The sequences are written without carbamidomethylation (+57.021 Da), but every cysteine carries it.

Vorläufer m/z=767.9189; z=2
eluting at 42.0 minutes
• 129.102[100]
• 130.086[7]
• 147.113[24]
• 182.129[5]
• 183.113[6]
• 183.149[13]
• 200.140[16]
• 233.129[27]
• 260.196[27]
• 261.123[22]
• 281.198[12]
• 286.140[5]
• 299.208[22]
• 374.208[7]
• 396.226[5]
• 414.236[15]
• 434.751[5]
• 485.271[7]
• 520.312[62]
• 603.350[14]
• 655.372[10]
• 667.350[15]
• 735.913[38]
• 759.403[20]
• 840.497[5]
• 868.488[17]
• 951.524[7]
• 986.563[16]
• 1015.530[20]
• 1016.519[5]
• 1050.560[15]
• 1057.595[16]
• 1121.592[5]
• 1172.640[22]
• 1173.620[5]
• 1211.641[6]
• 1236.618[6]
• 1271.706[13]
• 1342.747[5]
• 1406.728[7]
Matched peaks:
y1	147.113
y2	260.196
y4	520.312
y5	667.350
y9	1050.560
y10	1121.592
y11	1236.618
y13	1406.728
b2	200.140
b3	299.208
b4	414.236
b5	485.271
b7	655.372
b9	868.488
b9²⁺	434.751
b10	1015.530
y1-H2O	129.102
y1-NH3	130.086
y5-CH4SO	603.350
y9-CH4SO	986.563
y12-CH4SO	1271.706
b2-H2O	182.129
b2-NH3	183.113
b3-H2O	281.198
b4-H2O	396.226
b10-CH4SO	951.524
b12-CH4SO	1211.641
a9	840.497
p-CH4SO²⁺	735.913
p-NH3²⁺	759.403
int(PY-CO)	233.129
int(PY)	261.123
int(AVD)	286.140
int(PYI)	374.208
Top hit: KAVDAGLNVM(ox)PYIK
Match probability: 0.99
Other possibilities: -
PTMs: oxidation on M10; Elemental formula: C69H115N17O20S; Calculated mass: 1533.8225 Da; Matched intensity: 90%

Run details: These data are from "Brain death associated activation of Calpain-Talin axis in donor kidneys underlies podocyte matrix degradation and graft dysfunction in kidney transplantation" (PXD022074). Sample from Homo sapiens. Conditions of this sample: run type: fraction series; material: kidney cortex biopsy, pooled; fraction: gel slice 08. Enzyme used for proteolysis: trypsin. Acquisition instrument: Q Exactive HF.